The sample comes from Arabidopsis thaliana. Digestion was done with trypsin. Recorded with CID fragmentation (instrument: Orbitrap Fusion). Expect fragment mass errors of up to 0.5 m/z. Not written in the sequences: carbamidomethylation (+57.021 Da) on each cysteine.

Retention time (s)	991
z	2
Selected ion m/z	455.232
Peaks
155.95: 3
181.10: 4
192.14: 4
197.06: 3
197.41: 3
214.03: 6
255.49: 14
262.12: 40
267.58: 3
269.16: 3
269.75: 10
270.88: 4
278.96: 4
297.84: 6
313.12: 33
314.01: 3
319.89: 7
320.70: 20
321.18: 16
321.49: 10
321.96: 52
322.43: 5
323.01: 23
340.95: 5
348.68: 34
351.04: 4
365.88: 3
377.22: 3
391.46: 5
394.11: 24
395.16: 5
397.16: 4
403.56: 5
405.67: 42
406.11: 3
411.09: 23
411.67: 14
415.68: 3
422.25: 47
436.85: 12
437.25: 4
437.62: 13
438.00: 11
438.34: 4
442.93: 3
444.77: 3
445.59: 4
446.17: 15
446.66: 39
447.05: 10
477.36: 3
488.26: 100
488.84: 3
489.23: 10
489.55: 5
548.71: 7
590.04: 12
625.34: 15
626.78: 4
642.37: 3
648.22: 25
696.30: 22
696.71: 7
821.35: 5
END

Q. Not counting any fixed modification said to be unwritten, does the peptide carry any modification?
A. No reportable modification.

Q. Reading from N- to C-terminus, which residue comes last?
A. Arginine, written R.

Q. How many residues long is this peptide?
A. The peptide has 8 residues.

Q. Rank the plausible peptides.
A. VNAHPESR - almost certain, 99%

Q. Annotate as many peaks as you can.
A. y2 (262.12), y4 (488.26), y5 (625.34), y5^2+ (313.12), y6 (696.30), y6^2+ (348.68), y7^2+ (405.67), b2 (214.03), b4 (422.25), b6 (648.22), b2-NH3 (197.06), p-H2O^2+ (446.17)

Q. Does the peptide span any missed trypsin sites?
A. No missed cleavages.

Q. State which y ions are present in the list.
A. y2, y4, y5, y6 and y7.

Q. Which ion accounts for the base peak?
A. m/z 488.26 is labelled y4, which refers to the last 4 residues (PESR), charge 1+.